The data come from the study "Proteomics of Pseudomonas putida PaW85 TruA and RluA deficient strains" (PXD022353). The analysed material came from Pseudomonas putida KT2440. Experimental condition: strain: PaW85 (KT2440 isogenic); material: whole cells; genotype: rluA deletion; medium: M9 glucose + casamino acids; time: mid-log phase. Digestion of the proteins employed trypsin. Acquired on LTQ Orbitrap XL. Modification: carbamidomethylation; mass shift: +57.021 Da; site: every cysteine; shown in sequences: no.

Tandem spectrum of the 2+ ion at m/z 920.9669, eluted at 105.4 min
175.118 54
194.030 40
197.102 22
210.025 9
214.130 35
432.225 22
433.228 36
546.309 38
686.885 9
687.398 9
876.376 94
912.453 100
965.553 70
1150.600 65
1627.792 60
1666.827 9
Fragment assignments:
y1: 175.118
y8: 965.553
y14: 1627.792
b2: 214.130
b8: 876.376
b15: 1666.827
b2-NH3: 197.102
parent-NH3++: 912.453
Best hit: GRPEYSADVQAHLLER, probability 0.60